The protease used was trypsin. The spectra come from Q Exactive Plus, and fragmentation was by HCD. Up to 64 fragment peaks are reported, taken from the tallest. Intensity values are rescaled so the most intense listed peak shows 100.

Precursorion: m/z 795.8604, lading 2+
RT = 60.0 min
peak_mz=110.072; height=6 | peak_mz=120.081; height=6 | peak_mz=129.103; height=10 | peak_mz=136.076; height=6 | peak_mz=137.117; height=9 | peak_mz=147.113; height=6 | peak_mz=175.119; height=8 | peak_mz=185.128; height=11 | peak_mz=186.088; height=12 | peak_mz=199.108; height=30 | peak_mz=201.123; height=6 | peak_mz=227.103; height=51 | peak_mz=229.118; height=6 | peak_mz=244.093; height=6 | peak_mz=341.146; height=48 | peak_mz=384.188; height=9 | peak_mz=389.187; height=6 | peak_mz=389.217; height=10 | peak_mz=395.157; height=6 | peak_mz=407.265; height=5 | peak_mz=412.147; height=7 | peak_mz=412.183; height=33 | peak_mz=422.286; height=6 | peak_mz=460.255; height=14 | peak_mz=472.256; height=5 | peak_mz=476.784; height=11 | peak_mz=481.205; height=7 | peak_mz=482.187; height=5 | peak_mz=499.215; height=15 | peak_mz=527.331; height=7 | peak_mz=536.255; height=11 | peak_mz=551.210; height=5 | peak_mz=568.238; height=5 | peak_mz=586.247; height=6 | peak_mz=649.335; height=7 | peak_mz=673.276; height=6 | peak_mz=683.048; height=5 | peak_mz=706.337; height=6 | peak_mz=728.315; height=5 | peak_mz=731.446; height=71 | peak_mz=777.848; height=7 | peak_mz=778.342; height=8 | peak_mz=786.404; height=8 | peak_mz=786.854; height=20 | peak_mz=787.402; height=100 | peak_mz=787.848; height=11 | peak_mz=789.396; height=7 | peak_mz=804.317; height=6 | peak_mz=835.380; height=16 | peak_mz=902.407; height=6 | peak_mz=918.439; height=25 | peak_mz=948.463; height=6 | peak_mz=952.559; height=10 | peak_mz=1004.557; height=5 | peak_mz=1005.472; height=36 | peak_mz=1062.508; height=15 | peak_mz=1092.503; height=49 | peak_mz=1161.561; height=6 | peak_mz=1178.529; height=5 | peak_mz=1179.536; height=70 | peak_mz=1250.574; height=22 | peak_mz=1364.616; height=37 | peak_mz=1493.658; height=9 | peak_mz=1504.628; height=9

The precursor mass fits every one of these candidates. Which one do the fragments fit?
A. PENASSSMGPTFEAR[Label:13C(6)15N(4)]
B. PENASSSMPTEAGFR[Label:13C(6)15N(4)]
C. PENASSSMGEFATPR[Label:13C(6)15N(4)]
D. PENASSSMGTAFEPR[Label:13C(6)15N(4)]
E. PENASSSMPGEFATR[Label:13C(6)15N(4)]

PENASSSMPTEAGFR[Label:13C(6)15N(4)], choice B.

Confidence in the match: 99%
Matched peaks: Imm-F (120.081); y1 (185.128); internal NA (186.088); a2 (199.108); b2 (227.103); internal EN (244.093); b3 (341.146); a4 (384.188); y3 (389.217); b4-NH3 (395.157); b4 (412.183); y4 (460.255); b5-H2O (481.205); b5-NH3 (482.187); b5 (499.215); b6-H2O (568.238); b6 (586.247); b7 (673.276); p-H2O^2 (786.854); y7 (787.402); b8 (804.317); y8 (918.439); y9 (1005.472); y10 (1092.503); y11 (1179.536); y12 (1250.574); y13 (1364.616); y14 (1493.658)